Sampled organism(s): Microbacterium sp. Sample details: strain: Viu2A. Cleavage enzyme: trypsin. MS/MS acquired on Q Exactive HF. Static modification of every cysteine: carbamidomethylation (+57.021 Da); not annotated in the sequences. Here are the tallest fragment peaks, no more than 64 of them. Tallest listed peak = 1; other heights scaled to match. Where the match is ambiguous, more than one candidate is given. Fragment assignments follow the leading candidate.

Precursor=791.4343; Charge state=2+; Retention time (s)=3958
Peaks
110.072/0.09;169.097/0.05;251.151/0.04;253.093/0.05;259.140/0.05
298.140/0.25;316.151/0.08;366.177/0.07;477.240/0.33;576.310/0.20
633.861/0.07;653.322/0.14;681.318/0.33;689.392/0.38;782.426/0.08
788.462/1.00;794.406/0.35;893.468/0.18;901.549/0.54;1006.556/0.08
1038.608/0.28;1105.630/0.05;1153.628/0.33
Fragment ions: y5 477.240, y6 576.310, y7 689.392, y8 788.462, y9 901.549, y10 1038.608, y11 1153.628, y12(2+) 633.861, b3 316.151, b6 681.318, b7 794.406, b8 893.468, b9 1006.556, b10 1105.630, y2-17 259.140, b2-18 169.097, b3-18 298.140, a6 653.322, p-18(2+) 782.426, int HI 251.151, int DH 253.093, int IDH 366.177, immonium H 110.072
Proposed peptide: VSEIDHIVLVGGSTR 99%
Modified residues: none
Theoretical neutral mass: 1580.8522 Da
Mass error: +1.2 ppm
Share of listed intensity explained: 100%
Bonds covered: 8 of 14
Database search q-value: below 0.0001